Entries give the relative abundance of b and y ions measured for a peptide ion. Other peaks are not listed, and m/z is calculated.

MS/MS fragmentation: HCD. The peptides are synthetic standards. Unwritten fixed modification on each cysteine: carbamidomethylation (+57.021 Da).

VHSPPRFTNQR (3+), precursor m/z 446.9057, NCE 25
<pre>
(175.119,1) y1
(237.135,23) b2
(303.178,1) y2
(324.167,4) b3
(417.220,1) y3
(459.749,1) y7²⁺
(508.275,25) y8²⁺
(518.268,1) y4
(518.272,1) b5
(551.791,100) y9²⁺
(620.321,7) y10²⁺
(665.337,1) y5
</pre>

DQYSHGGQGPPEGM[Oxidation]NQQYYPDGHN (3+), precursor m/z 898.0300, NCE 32
<pre>
(133.061,8) y1
(244.093,15) b2
(270.114,12) y5²⁺
(270.120,12) y2
(327.141,20) y3
(442.168,7) y4
(494.188,4) b4
(514.215,4) b10²⁺
(539.221,100) y5
(631.247,4) b5
(655.773,3) b13²⁺
(688.269,10) b6
(702.284,39) y6
(745.290,7) b7
(850.342,7) b16²⁺
(865.348,25) y7
(873.349,24) b8
(930.370,50) b9
(993.406,5) y8
(1027.423,8) b10
(1253.518,6) b12
</pre>

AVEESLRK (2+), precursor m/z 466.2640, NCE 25
<pre>
(147.113,22) y1
(171.113,27) b2
(381.211,46) y6²⁺
(416.298,4) y3
(429.198,5) b4
(430.745,13) y7²⁺
(503.330,17) y4
(632.373,29) y5
(761.415,100) y6
(785.415,5) b7
</pre>

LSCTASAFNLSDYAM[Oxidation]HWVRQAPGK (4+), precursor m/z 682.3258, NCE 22
<pre>
(147.113,8) y1
(201.123,35) b2
(301.187,10) y3
(361.154,6) b3
(533.239,10) b5
(554.600,7) y14³⁺
(592.295,5) y15³⁺
(613.317,6) y10²⁺
(630.309,16) y16³⁺
(648.835,5) y11²⁺
(679.332,20) y17³⁺
(730.367,17) y12²⁺
(732.021,18) y19³⁺
(755.701,25) y20³⁺
(787.880,31) y13²⁺
(789.383,19) y21³⁺
(831.396,100) y14²⁺
(842.727,26) y22³⁺
(871.737,14) y23³⁺
(887.938,28) y15²⁺
(944.960,30) y16²⁺
(952.419,14) b9
(1018.494,11) y17²⁺
(1097.529,11) y19²⁺
(1133.047,8) y20²⁺
</pre>

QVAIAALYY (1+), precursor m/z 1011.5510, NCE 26
<pre>
(228.134,9) b2
(299.171,27) b3
(345.145,7) y2
(412.255,25) b4
(458.229,3) y3
(483.293,37) b5
(529.266,2) y4
(554.330,100) b6
(600.303,4) y5
(667.414,70) b7
(713.387,4) y6
(784.424,3) y7
(830.477,30) b8
</pre>

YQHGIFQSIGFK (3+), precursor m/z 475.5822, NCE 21
<pre>
(147.113,10) y1
(232.647,7) y4²⁺
(243.608,5) b4²⁺
(300.150,12) b5²⁺
(340.192,8) y6²⁺
(351.203,34) y3
(373.685,19) b6²⁺
(413.727,28) y7²⁺
(437.714,32) b7²⁺
(481.230,7) b8²⁺
(551.319,100) y5
(567.309,9) y10²⁺
(599.294,36) b5
(679.377,43) y6
(746.362,19) b6
(826.446,18) y7
</pre>

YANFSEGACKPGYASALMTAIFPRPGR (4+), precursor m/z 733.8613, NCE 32
<pre>
(175.119,2) y1
(235.108,18) b2
(291.677,1) y5²⁺
(329.193,3) y3
(349.151,16) b3
(365.211,1) y6²⁺
(421.753,1) y7²⁺
(496.219,3) b4
(507.796,4) y9²⁺
(573.316,6) y10²⁺
(582.347,4) y5
(583.251,1) b5
(602.322,3) y17³⁺
(629.858,6) y11²⁺
(645.021,3) y18³⁺
(665.377,5) y12²⁺
(698.364,4) y19³⁺
(708.893,10) y13²⁺
(722.043,1) y20³⁺
(729.415,3) y6
(741.050,13) y21³⁺
(744.411,12) y14²⁺
(784.065,8) y22³⁺
(813.075,27) y23³⁺
(825.943,3) y15²⁺
(842.500,2) y7
(854.454,11) y16²⁺
(862.098,8) y24³⁺
(900.112,9) y25³⁺
(901.102,7) b25³⁺
(902.980,100) y17²⁺
(913.537,2) y8
(923.792,4) y26³⁺
(967.027,8) y18²⁺
(1014.584,2) y9
(1047.043,6) y19²⁺
(1082.561,2) y20²⁺
(1111.072,5) y21²⁺
(1145.625,1) y10
(1175.593,2) y22²⁺
(1219.109,3) y23²⁺
(1258.709,1) y11
(1292.644,1) y24²⁺
</pre>

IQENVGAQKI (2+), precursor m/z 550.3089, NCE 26
<pre>
(132.102,2) y1
(242.150,59) b2
(260.197,16) y2
(365.216,1) y7²⁺
(371.193,10) b3
(388.255,6) y3
(429.738,1) y8²⁺
(459.293,5) y4
(484.762,24) b9²⁺
(493.767,30) y9²⁺
(516.314,37) y5
(584.304,12) b5
(615.382,10) y6
(641.325,2) b6
(712.362,4) b7
(729.425,21) y7
(858.468,100) y8
(968.516,2) b9
(986.527,15) y9
</pre>

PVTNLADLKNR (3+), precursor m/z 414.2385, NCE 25
<pre>
(175.119,3) y1
(197.128,14) b2
(209.132,1) y3²⁺
(265.674,46) y4²⁺
(289.162,12) y2
(298.176,3) b3
(323.188,4) y5²⁺
(358.706,3) y6²⁺
(412.219,11) b4
(415.248,7) y7²⁺
(417.257,15) y3
(472.270,12) y8²⁺
(522.793,100) y9²⁺
(525.303,11) b5
(530.341,8) y4
(572.328,37) y10²⁺
(596.340,1) b6
(645.368,20) y5
(711.367,11) b7
(716.405,15) y6
(829.489,6) y7
(943.532,3) y8
</pre>

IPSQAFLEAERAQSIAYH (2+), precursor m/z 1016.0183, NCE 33
<pre>
(156.077,100) y1
(211.144,8) b2
(298.176,4) b3
(319.140,42) y2
(390.177,23) y3
(426.235,8) b4
(497.272,10) b5
(503.261,8) y4
(590.293,6) y5
(644.340,9) b6
(721.375,3) b13²⁺
(757.424,1) b7
(764.891,8) b14²⁺
(789.389,2) y7
(803.405,2) y14²⁺
(821.433,3) b15²⁺
(856.952,5) b16²⁺
(867.434,3) y15²⁺
(886.467,3) b8
(910.950,5) y16²⁺
(945.490,7) y8
(959.476,24) y17²⁺
(1074.533,4) y9
(1086.547,2) b10
(1145.570,15) y10
(1242.648,3) b11
(1274.612,16) y11
(1313.685,2) b12
(1387.696,17) y12
(1441.743,3) b13
(1528.775,5) b14
(1534.765,14) y13
(1605.802,11) y14
(1641.859,5) b15
(1712.897,8) b16
(1875.960,6) b17
</pre>